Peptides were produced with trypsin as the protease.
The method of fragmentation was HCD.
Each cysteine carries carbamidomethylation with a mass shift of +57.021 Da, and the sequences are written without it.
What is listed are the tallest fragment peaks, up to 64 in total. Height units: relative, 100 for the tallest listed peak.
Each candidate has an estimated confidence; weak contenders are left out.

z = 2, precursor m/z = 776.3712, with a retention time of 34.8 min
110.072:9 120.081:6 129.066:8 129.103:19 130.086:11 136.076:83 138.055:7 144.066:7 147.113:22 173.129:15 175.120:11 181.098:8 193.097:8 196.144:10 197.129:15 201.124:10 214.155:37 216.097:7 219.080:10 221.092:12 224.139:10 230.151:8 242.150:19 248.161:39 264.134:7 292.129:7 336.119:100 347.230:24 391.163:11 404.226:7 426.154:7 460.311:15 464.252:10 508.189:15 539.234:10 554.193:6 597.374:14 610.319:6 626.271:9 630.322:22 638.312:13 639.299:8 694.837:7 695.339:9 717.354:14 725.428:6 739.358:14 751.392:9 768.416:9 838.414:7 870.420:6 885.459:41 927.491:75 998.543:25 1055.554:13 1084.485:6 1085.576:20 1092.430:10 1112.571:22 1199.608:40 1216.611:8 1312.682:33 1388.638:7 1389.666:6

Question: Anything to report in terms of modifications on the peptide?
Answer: No reportable modification.

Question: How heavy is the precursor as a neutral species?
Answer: First m/z − 1.00728, then × 2: 1550.728 Da.

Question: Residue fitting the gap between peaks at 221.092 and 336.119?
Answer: That is a gap of 115.027, so it matches aspartate (D) (residue mass 115.027).

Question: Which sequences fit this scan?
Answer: YGDMSICQHLVTK
Assignment confidence: 0.99
Alternative assignments: none close

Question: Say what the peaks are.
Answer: 110.072 [immonium H] | 129.103 [y1-H2O] | 130.086 [y1-NH3] | 136.076 [immonium Y] | 147.113 [y1] | 173.129 [int SI-CO] | 193.097 [a2] | 201.124 [int SI] | 219.080 [int MS] | 221.092 [b2] | 230.151 [y2-H2O] | 248.161 [y2] | 336.119 [b3] | 347.230 [y3] | 426.154 [int CQH] | 460.311 [y4] | 554.193 [b5] | 597.374 [y5] | 694.837 [y12++] | 695.339 [y12++ isotope] | 725.428 [y6] | 885.459 [y7] | 998.543 [y8] | 1085.576 [y9] | 1092.430 [b9] | 1199.608 [y10-NH3] | 1216.611 [y10]

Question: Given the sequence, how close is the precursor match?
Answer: The calculated m/z is 776.3683, so the error is +3.7 ppm.

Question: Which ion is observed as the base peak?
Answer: It is b3 at m/z 336.119: the first 3 residues (YGD), charge 1+.